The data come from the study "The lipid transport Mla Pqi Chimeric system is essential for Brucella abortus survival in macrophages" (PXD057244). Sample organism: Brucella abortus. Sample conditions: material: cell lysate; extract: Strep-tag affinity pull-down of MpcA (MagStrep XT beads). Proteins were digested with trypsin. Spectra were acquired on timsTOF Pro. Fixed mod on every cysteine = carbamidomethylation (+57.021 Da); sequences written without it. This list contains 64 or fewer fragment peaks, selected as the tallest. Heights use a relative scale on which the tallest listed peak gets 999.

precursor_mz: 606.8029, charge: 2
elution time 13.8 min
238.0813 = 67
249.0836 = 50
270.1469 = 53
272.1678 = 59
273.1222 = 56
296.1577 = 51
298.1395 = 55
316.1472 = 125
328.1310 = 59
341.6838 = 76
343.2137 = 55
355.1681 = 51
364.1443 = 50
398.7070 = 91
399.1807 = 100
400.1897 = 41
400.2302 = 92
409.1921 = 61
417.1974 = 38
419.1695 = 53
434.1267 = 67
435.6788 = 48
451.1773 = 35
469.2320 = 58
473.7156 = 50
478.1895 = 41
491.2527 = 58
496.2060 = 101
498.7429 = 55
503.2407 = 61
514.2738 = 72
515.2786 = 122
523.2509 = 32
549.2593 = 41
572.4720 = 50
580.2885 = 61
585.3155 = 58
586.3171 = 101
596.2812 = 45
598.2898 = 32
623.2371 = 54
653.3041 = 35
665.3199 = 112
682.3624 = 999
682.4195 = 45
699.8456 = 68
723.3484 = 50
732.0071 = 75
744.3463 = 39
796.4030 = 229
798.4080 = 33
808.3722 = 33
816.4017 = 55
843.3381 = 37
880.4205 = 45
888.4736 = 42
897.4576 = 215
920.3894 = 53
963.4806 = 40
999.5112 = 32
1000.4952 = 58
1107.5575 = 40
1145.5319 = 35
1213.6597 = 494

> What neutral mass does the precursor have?
The neutral mass is 1211.591 Da, from (m/z − 1.00728) × 2.

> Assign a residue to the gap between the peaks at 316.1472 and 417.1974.
With a residue mass of 101.0477, threonine (T) matches the gap of 101.0502.

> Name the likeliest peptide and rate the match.
DVTTNPANGAPR
ID confidence: very strong

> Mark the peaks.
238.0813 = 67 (unassigned)
249.0836 = 50 (unassigned)
270.1469 = 53 (unassigned)
272.1678 = 59 (y2)
273.1222 = 56 (unassigned)
296.1577 = 51 (unassigned)
298.1395 = 55 (b3-18)
316.1472 = 125 (b3)
328.1310 = 59 (unassigned)
341.6838 = 76 (y7^2)
343.2137 = 55 (y3)
355.1681 = 51 (unassigned)
364.1443 = 50 (unassigned)
398.7070 = 91 (y8^2)
399.1807 = 100 (b4-18)
400.1897 = 41 (unassigned)
400.2302 = 92 (y4)
409.1921 = 61 (unassigned)
417.1974 = 38 (b4)
419.1695 = 53 (unassigned)
434.1267 = 67 (unassigned)
435.6788 = 48 (unassigned)
451.1773 = 35 (unassigned)
469.2320 = 58 (unassigned)
473.7156 = 50 (unassigned)
478.1895 = 41 (unassigned)
491.2527 = 58 (unassigned)
496.2060 = 101 (unassigned)
498.7429 = 55 (unassigned)
503.2407 = 61 (unassigned)
514.2738 = 72 (y5)
515.2786 = 122 (unassigned)
523.2509 = 32 (unassigned)
549.2593 = 41 (unassigned)
572.4720 = 50 (unassigned)
580.2885 = 61 (unassigned)
585.3155 = 58 (y6)
586.3171 = 101 (unassigned)
596.2812 = 45 (unassigned)
598.2898 = 32 (p-17^2)
623.2371 = 54 (unassigned)
653.3041 = 35 (unassigned)
665.3199 = 112 (unassigned)
682.3624 = 999 (y7)
682.4195 = 45 (unassigned)
699.8456 = 68 (unassigned)
723.3484 = 50 (unassigned)
732.0071 = 75 (unassigned)
744.3463 = 39 (unassigned)
796.4030 = 229 (y8)
798.4080 = 33 (unassigned)
808.3722 = 33 (unassigned)
816.4017 = 55 (unassigned)
843.3381 = 37 (unassigned)
880.4205 = 45 (y9-17)
888.4736 = 42 (unassigned)
897.4576 = 215 (y9)
920.3894 = 53 (unassigned)
963.4806 = 40 (unassigned)
999.5112 = 32 (unassigned)
1000.4952 = 58 (unassigned)
1107.5575 = 40 (unassigned)
1145.5319 = 35 (unassigned)
1213.6597 = 494 (unassigned)

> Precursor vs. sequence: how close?
The m/z calculates to 606.8020, so the error is +1.5 ppm.

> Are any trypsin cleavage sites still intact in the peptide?
No site was missed.